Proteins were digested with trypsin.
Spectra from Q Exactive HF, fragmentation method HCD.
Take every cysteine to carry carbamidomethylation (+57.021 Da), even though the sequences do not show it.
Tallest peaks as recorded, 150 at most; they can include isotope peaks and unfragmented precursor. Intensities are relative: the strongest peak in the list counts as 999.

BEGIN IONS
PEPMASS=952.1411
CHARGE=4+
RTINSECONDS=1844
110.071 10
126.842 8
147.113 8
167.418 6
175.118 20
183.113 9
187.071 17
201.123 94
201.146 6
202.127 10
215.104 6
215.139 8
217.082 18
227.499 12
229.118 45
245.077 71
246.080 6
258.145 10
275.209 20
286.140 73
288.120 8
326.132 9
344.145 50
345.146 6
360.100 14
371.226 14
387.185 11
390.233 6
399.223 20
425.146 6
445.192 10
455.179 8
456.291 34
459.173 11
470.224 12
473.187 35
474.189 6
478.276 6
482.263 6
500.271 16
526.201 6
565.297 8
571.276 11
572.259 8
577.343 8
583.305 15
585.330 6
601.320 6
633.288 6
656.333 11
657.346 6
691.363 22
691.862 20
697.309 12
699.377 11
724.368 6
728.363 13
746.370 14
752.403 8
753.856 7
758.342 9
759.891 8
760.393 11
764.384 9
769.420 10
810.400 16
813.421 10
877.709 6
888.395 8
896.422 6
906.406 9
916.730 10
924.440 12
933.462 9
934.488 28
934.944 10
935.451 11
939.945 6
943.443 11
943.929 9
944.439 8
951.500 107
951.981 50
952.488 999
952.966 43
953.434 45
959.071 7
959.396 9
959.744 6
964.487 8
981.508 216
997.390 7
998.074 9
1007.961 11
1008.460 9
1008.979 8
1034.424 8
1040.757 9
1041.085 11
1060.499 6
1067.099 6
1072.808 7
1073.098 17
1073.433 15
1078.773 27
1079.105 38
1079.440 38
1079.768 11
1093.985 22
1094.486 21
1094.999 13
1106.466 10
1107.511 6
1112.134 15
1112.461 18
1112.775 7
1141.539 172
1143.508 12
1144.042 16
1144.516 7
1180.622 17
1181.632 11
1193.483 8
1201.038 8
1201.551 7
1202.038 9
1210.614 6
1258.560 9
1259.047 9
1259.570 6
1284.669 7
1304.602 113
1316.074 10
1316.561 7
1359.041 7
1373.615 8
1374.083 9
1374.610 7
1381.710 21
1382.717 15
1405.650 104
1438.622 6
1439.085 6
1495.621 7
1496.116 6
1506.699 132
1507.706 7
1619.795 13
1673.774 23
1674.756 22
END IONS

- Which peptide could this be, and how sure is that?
  DLDEVDEDEDDDDVGDHDEDHPGMEVVLHEDKK (very strong)

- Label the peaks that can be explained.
  110.071  H immonium
147.113  y1
201.123  a2
202.127  a2 iso1
229.118  b2
275.209  y2
326.132  b3-H2O
344.145  b3
345.146  b3 iso1
390.233  y3
445.192  a4
455.179  b4-H2O
459.173  internal DEVD
473.187  b4
474.189  b4 iso1
572.259  b5
656.333  y5
691.363  y12(2+)
691.862  y12(2+) iso1
752.403  y6-NH3
759.891  y13(2+)
760.393  y13(2+) iso1
769.420  y6
877.709  y23(3+)
959.071  y25(3+)
1007.961  y17(2+)
1008.460  y17(2+) iso1
1078.773  y28(3+)
1079.105  y28(3+) iso1
1079.440  y28(3+) iso2
1079.768  y28(3+) iso3
1093.985  y19(2+)
1094.486  y19(2+) iso1
1143.508  y20(2+)
1201.038  y21(2+)
1210.614  y10-NH3
1258.560  y22(2+)
1284.669  y11
1316.074  y23(2+)
1381.710  y12
1382.717  y12 iso1
1495.621  y26(2+)
1496.116  y26(2+) iso1

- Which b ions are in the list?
  b2, b3, b4 and b5.

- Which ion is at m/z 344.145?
  m/z 344.145 corresponds to b3, i.e. the first 3 residues (DLD), charge 1+.